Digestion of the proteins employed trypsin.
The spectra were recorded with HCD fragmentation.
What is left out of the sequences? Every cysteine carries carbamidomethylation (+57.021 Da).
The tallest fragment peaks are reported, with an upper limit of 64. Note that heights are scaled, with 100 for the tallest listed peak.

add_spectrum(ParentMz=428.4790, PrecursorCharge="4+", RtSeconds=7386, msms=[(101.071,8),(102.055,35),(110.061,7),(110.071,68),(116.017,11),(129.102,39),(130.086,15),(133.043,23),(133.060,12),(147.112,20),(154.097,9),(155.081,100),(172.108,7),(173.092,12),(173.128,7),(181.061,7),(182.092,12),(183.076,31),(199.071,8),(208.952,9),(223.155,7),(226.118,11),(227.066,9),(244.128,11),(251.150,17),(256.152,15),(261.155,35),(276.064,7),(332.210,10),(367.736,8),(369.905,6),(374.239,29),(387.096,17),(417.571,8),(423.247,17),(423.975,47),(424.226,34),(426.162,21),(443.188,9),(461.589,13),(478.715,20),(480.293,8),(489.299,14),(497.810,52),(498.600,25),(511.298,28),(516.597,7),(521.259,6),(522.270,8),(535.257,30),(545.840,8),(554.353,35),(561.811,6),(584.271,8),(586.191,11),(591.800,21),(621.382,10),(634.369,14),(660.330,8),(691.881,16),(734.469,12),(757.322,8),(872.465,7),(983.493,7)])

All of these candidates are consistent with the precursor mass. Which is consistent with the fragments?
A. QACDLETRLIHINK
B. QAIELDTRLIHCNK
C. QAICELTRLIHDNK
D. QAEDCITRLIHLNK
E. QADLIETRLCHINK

Candidate D. Count the b and y ions that match: 8 for A, 3 for B, 3 for C, 14 for D and 6 for E.

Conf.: very strong, 99%
Explained peaks:
101.071  a(1)
102.055  immonium E
110.071  immonium H
129.102  y(1)-18
130.086  y(1)-17
133.043  immonium C(cam)
147.112  y(1)
172.108  a(2)
182.092  b(2)-18
183.076  b(2)-17
223.155  internal IH-28
244.128  y(2)-17
251.150  internal IH
256.152  y(4)^2
261.155  y(2)
276.064  internal DC
332.210  y(8)^3
369.905  y(9)^3
374.239  y(3)
423.247  y(10)^3
423.975  parent-18^4
424.226  parent-17^4
426.162  b(4)-18
461.589  y(11)^3
478.715  b(8)-18^2
489.299  y(8)-17^2
497.810  y(8)^2
511.298  y(4)
522.270  b(13)^3
535.257  b(9)-18^2
545.840  y(9)-17^2
554.353  y(9)^2
586.191  b(5)-18
591.800  b(10)-18^2
634.369  y(10)^2
660.330  b(11)-18^2
691.881  y(11)^2